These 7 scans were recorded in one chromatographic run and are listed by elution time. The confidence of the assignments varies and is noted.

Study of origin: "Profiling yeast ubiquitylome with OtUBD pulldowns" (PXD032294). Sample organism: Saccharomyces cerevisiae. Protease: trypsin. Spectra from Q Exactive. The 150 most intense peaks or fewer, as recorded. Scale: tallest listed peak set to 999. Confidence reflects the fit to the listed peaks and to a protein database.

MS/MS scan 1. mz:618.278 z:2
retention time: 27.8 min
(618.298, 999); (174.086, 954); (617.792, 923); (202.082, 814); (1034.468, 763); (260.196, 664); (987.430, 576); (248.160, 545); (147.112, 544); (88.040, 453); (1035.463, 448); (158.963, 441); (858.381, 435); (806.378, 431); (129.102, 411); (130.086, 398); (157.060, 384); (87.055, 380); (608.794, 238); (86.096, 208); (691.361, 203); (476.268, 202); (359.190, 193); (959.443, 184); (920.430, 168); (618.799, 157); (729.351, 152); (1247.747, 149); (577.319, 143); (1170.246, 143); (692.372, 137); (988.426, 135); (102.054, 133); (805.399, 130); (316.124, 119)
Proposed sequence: NSGGN(deam)NNTTDLK, probability 0.65 / NSGGNN(deam)NTTDLK, probability 0.30
Too few site-determining ions to place the modification firmly.
From protein: Glucose-signaling factor 2 (GSF2, Q04697)
Measured neutral mass: 1234.541 Da
What each peak is (top candidate):
147.112,y1 +K
260.196,y2 +L
476.268,y4 +TD
577.319,y5 +T
691.361,y6 +N
805.399,y7 +N
920.430,y8 +N(deam)
1034.468,y10 +GG
202.082,b2 +NS
316.124,b4 +GG
129.102,y1-H2O
130.086,y1-NH3
959.443,y9-H2O
87.055,a1
174.086,a2
86.096,imm(L/I)
88.040,imm(D)
1035.463,y10 iso1

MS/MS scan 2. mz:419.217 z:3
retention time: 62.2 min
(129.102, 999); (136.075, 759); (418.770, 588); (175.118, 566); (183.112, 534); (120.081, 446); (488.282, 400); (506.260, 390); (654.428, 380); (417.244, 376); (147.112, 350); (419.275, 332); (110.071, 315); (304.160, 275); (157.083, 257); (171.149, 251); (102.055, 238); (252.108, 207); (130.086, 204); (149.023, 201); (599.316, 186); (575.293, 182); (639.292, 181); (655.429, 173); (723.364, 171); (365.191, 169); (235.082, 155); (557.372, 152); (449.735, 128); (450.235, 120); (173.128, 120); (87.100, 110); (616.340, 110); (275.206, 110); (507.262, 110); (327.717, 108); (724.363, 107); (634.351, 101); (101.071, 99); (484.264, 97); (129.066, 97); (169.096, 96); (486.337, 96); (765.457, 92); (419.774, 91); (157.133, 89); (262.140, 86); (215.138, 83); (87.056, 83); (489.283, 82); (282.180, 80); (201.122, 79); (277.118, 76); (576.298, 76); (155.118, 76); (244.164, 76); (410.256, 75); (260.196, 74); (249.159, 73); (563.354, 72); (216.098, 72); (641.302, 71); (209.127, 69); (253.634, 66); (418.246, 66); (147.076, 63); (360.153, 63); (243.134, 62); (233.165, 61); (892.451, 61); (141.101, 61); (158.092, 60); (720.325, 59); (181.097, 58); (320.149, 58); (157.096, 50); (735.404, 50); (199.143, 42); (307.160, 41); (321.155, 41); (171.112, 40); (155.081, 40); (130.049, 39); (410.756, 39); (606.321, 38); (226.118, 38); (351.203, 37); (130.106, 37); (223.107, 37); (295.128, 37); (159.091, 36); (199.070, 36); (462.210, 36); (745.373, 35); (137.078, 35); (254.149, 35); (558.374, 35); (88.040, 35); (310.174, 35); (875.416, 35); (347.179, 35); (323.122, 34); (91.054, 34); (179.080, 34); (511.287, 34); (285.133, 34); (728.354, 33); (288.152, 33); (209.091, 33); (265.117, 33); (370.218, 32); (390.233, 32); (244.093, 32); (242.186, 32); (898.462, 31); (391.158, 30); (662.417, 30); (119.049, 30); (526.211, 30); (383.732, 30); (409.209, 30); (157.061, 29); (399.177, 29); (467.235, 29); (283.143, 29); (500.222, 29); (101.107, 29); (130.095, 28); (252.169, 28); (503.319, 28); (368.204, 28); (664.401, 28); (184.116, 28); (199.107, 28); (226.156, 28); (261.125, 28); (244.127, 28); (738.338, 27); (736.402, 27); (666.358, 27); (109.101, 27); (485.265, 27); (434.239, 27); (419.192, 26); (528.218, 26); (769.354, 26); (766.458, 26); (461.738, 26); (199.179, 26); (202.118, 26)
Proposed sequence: NEIYTKPFDK selected as M+1, probability 0.99
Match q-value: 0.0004
From protein: Lanosterol synthase ERG7 (ERG7, P38604)
Measured neutral mass: 1254.629 Da (M+1 peak)
What each peak is:
147.112,y1 +K
262.140,y2 +D
409.209,y3 +F
506.260,y4 +P
253.634,y4(2+)
634.351,y5 +K
735.404,y6 +T
368.204,y6(2+)
898.462,y7 +Y
449.735,y7(2+)
244.093,b2 +NE
129.102,y1-H2O
130.086,y1-NH3
244.127,y2-H2O
616.340,y5-H2O
87.056,a1
216.098,a2
360.153,PFD internal
88.040,imm(D)
101.107,imm(K)
102.055,imm(E)
120.081,imm(F)
136.075,imm(Y)
137.078,imm(Y) iso1
450.235,y7(2+) iso1
507.262,y4 iso1
736.402,y6 iso1

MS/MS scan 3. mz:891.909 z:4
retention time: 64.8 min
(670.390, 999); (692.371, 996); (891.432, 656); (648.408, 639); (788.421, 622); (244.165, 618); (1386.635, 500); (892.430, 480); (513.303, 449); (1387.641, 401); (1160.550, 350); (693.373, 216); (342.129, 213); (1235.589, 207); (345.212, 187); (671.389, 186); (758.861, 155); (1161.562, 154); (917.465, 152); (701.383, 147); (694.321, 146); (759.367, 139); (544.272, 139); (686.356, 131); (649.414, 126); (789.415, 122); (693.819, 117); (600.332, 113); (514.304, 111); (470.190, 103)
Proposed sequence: SKEQAKDTDTETTVVEDANNPEDQESTSPATPK selected as M+2, probability 0.75 / SKEQAKDTDTETTVVEDANN(deam)PEDQESTSPATPK selected as M+1, probability 0.10 / SKEQAKDTDTETTVVEDAN(deam)NPEDQESTSPATPK selected as M+1, probability 0.05
Deamidation and a 13C precursor both add about 1 Da.
From protein: Lon protease homolog, mitochondrial (PIM1, P36775)
Measured neutral mass: 3563.607 Da (M+2 peak)
What each peak is (top candidate):
244.165,y2 +PK
345.212,y3 +T
513.303,y5 +PA
600.332,y6 +S
701.383,y7 +T
788.421,y8 +S
917.465,y9 +E
1160.550,y11 +DQ
1386.635,y13 +PE
693.819,y13(2+)
544.272,b5
758.861,b14-H2O(2+)
342.129,PED internal
470.190,PEDQ internal
514.304,y5 iso1
694.321,y13(2+) iso1
759.367,b14-H2O(2+) iso1
1161.562,y11 iso1
1387.641,y13 iso1

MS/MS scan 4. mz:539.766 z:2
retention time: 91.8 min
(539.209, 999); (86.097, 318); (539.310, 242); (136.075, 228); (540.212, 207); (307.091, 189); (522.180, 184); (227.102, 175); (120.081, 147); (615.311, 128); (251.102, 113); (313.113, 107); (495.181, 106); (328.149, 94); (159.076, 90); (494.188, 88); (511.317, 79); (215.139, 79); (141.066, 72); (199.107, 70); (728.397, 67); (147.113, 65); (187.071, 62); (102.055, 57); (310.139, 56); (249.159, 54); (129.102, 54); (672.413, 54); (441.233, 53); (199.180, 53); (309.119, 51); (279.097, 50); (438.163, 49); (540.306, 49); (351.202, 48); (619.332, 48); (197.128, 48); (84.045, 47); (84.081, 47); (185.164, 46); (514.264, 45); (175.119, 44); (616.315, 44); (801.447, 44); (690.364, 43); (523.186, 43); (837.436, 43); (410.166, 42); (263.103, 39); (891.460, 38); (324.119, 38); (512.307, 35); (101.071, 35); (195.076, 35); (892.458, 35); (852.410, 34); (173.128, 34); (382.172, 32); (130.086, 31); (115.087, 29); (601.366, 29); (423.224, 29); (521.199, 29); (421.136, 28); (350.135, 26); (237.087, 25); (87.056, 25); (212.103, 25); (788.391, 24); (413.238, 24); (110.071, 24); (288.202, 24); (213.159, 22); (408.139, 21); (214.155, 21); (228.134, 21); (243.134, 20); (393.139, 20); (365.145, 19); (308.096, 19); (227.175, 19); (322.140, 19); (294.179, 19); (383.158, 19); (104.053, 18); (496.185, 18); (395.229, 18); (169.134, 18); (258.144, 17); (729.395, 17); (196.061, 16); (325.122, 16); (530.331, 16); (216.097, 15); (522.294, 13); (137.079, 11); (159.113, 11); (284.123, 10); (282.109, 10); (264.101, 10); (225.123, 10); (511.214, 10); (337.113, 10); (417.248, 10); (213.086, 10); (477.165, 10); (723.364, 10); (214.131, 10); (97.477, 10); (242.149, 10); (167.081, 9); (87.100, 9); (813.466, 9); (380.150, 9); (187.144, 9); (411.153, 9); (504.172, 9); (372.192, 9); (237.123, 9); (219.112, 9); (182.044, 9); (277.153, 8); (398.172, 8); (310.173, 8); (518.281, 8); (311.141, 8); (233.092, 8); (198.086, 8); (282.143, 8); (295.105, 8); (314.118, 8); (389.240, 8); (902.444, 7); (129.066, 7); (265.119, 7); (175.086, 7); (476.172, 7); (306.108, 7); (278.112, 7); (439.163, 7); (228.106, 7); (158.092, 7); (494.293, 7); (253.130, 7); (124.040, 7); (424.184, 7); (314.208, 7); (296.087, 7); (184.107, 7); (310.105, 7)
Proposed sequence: GEYITYGFK selected as M+1, probability 0.95
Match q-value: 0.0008
From protein: tRNA (34-2'-O)-methyltransferase regulator RTT10 (RTT10, Q08924)
Measured neutral mass: 1077.517 Da (M+1 peak)
What each peak is:
147.113,y1 +K
294.179,y2 +F
351.202,y3 +G
514.264,y4 +Y
615.311,y5 +T
728.397,y6 +I
891.460,y7 +Y
187.071,b2 +GE
350.135,b3 +Y
129.102,y1-H2O
130.086,y1-NH3
277.153,y2-NH3
159.076,a2
322.140,a3
84.045,imm(E-H2O)
84.081,imm(K-NH3)
86.097,imm(L/I)
102.055,imm(E)
120.081,imm(F)
136.075,imm(Y)
87.100,imm(L/I) iso1
137.079,imm(Y) iso1
616.315,y5 iso1
729.395,y6 iso1
892.458,y7 iso1

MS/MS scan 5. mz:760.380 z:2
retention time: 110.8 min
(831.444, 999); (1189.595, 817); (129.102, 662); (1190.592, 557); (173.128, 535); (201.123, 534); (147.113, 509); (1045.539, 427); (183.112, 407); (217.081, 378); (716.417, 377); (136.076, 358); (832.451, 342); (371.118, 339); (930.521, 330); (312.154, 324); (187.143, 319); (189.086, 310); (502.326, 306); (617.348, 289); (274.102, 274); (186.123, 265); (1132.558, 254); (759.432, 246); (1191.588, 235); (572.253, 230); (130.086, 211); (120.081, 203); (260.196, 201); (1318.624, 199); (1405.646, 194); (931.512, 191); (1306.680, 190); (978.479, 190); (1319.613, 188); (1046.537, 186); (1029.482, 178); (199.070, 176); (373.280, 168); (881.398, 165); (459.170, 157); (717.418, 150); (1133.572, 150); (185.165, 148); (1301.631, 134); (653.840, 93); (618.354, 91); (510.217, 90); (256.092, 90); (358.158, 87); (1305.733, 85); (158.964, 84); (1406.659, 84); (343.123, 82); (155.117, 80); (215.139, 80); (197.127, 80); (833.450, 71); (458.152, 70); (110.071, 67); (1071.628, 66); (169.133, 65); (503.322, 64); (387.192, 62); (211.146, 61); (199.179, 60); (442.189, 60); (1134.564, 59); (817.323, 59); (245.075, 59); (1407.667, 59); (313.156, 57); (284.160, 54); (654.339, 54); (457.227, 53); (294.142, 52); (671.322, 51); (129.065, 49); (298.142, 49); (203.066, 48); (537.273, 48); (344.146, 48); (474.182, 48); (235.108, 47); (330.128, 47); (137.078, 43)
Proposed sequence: LSEGSDVDVDELIK selected as M+1, probability 0.99
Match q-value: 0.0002
From protein: Transcriptional regulator MET31 (MET31, Q03081)
Measured neutral mass: 1518.745 Da (M+1 peak)
What each peak is:
147.113,y1 +K
260.196,y2 +I
373.280,y3 +L
502.326,y4 +E
617.348,y5 +D
716.417,y6 +V
831.444,y7 +D
930.521,y8 +V
1045.539,y9 +D
1132.558,y10 +S
1189.595,y11 +G
1318.624,y12 +E
201.123,b2 +LS
387.192,b4 +EG
129.102,y1-H2O
130.086,y1-NH3
183.112,b2-H2O
312.154,b3-H2O
173.128,a2
189.086,SE-CO internal
199.070,SE-H2O internal
203.066,SD internal
217.081,SE internal
245.075,DE internal
256.092,SEG-H2O internal
274.102,SEG internal
330.128,DVD internal
344.146,VDE internal
358.158,DEL internal
457.227,VDEL internal
459.170,DVDE internal
313.156,b3-H2O iso1
618.354,y5 iso1
717.418,y6 iso1
832.451,y7 iso1
833.450,y7 iso2
1046.537,y9 iso1
1190.592,y11 iso1
1191.588,y11 iso2

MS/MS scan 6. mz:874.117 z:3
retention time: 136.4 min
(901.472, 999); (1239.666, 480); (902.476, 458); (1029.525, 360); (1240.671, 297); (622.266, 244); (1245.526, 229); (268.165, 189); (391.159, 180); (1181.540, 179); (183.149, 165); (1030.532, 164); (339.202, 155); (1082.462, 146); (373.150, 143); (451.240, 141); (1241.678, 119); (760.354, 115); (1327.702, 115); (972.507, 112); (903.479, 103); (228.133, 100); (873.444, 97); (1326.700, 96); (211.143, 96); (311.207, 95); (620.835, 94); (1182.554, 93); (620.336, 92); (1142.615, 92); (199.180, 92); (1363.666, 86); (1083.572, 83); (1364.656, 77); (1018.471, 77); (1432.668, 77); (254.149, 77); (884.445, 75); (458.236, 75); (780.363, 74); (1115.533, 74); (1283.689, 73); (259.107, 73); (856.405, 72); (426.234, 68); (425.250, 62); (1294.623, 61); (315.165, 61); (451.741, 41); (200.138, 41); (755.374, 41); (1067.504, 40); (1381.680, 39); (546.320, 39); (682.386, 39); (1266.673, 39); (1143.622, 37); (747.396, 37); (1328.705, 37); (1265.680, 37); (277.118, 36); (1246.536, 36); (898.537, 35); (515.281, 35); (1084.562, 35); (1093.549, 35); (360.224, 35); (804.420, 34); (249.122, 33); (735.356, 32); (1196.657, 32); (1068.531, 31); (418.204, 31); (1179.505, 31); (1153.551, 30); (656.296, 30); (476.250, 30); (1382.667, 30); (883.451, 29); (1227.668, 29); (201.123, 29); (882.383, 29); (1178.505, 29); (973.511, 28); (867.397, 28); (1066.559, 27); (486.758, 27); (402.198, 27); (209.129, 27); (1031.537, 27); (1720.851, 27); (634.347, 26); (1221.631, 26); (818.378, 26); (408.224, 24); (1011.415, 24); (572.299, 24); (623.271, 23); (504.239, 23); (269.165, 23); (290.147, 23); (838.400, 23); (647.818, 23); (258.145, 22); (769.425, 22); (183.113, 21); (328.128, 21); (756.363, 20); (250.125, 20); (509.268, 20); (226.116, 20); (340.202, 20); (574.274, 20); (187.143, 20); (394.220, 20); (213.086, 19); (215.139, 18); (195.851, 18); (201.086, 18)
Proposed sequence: KNSIS(ph)GLSSLNLSPLGAPGNSSVNVK, probability 0.70 / KNS(ph)ISGLSSLNLSPLGAPGNSSVNVK, probability 0.25
Too few site-determining ions to place the modification firmly.
From protein: Arrestin-related trafficking adapter 3 (ALY2, P47029)
Measured neutral mass: 2619.329 Da
What each peak is (top candidate):
360.224,y3 +NVK
546.320,y5 +SV
747.396,y7 +NS
804.420,y8 +G
901.472,y9 +P
451.240,y9(2+)
972.507,y10 +A
486.758,y10(2+)
1029.525,y11 +G
1142.615,y12 +L
1239.666,y13 +P
620.336,y13(2+)
1326.700,y14 +S
780.363,b7
867.397,b8 +S
1067.504,b10 +SL
1181.540,b11 +N
1294.623,b12 +L
647.818,b12(2+)
1381.680,b13 +S
883.451,y9-H2O
884.445,y9-NH3
226.116,b2-NH3
425.250,b4-H2O
426.234,b4-NH3
682.386,b7-H3PO4
769.425,b8-H3PO4
1083.572,b11-H3PO4
1196.657,b12-H3PO4
1283.689,b13-H3PO4
1363.666,b13-H2O
1153.551,a11
183.113,SI-H2O internal
183.149,PL-CO internal
200.138,LN-CO internal
201.123,SI internal
211.143,PL internal
228.133,LN internal
258.145,GLS internal
268.165,PLG internal
315.165,NSI internal
339.202,PLGA internal
402.198,SSLN internal
340.202,PLGA internal iso1
451.741,y9(2+) iso1
620.835,y13(2+) iso1
902.476,y9 iso1
903.479,y9 iso2
973.511,y10 iso1
1030.532,y11 iso1
1031.537,y11 iso2
1143.622,y12 iso1
1240.671,y13 iso1
1241.678,y13 iso2
1327.702,y14 iso1
1328.705,y14 iso2

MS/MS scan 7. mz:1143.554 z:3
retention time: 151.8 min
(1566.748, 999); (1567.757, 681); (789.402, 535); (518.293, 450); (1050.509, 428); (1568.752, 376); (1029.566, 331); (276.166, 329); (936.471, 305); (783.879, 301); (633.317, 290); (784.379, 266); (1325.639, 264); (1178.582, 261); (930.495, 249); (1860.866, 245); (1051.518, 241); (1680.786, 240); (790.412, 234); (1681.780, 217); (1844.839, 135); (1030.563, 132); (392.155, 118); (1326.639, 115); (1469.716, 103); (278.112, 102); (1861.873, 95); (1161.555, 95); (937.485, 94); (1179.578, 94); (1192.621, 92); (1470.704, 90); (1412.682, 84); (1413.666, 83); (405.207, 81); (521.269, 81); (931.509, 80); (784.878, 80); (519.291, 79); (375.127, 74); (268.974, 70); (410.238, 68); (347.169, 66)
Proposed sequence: TGSFKPQAIVYNNYYNPGSFQNFGVDLETR selected as M+2, probability 0.95
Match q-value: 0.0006
From protein: Rho-GTPase-activating protein RGD2 (RGD2, P43556)
Measured neutral mass: 3427.640 Da (M+2 peak)
What each peak is:
276.166,y2 +TR
405.207,y3 +E
518.293,y4 +L
633.317,y5 +D
789.402,y7 +GV
936.471,y8 +F
1050.509,y9 +N
1178.582,y10 +Q
1325.639,y11 +F
1412.682,y12 +S
1469.716,y13 +G
1566.748,y14 +P
783.879,y14(2+)
1680.786,y15 +N
521.269,b5
930.495,b9
1029.566,b10 +V
1192.621,b11 +Y
1860.866,b16
1161.555,y10-NH3
278.112,YN internal
392.155,YNN internal
410.238,PQAI internal
784.379,y14(2+) iso1
784.878,y14(2+) iso2
790.412,y7 iso1
1030.563,b10 iso1
1051.518,y9 iso1
1179.578,y10 iso1
1326.639,y11 iso1
1567.757,y14 iso1
1568.752,y14 iso2
1681.780,y15 iso1
1861.873,b16 iso1